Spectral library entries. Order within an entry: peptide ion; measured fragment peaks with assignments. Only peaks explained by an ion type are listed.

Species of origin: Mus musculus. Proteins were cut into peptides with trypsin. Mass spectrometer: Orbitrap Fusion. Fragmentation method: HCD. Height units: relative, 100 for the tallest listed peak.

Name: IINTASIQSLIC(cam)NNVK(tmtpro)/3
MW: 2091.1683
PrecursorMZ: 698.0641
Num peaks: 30
198.087 13 int. NT-H2O
199.181 34 a2
201.124 6 int. SI
216.098 15 int. NT
227.175 15 b2
228.134 5 int. IN
242.151 5 int. IQ
275.081 8 int. C(cam)N
287.136 5 int. NTA
305.216 12 intact tag
311.172 11 int. INT-H2O
329.182 8 int. INT
341.219 5 b3
389.124 7 int. C(cam)NN
400.220 6 int. INTA
424.257 4 b4-H2O
442.266 4 b4
451.322 100 y1
550.390 30 y2
582.328 13 b6-H2O
600.335 5 b6
664.435 12 y3
695.407 5 b7-H2O
713.420 5 b7
761.451 5 y4-NH3
778.477 10 y4
910.501 7 b9-H2O
921.480 13 y5-NH3
938.507 17 y5
1051.593 9 y6
ID confidence: almost certain, 99%

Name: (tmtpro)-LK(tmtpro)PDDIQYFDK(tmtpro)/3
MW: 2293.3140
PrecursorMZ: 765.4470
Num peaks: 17
305.216 50 intact tag
390.307 14 a1
418.301 36 b1
425.805 26 b2²⁺
451.322 100 y1
531.846 35 b4²⁺
566.348 35 y2
589.360 100 b5²⁺
645.903 24 b6²⁺
709.932 47 b7²⁺
713.416 45 y3
850.600 21 b2
876.481 41 y4
939.023 17 y10²⁺
987.505 15 y5-NH3
1004.538 17 y5
1117.621 14 y6
ID confidence: almost certain, 99%

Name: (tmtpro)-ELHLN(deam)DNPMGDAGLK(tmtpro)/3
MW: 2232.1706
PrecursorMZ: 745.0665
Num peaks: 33
102.055 7 imm(E)
110.072 47 imm(H)
201.106 13 int. PM-CO
229.101 16 int. PM
229.118 7 int. LN(deam)
251.151 9 int. LH
305.215 19 intact tag
342.705 90 b3²⁺
364.238 7 int. LHL
399.248 12 b4²⁺
401.151 20 int. PMGD
434.259 54 b1
451.322 100 y1
456.761 36 b5²⁺
481.208 7 int. HLN(deam)D
514.275 60 b6²⁺
547.344 71 b2
562.292 22 b7-H2O²⁺
562.786 29 b7-NH3²⁺
564.408 21 y2
571.297 68 b7²⁺
619.823 36 b8²⁺
621.429 60 y3
656.408 9 a3
676.827 12 b9-NH3²⁺
684.402 45 b3
692.466 38 y4
807.490 21 y5
864.514 48 y6
995.557 18 y7
1027.544 20 b6
1092.609 13 y8
1141.587 21 b7
ID confidence: almost certain, 99%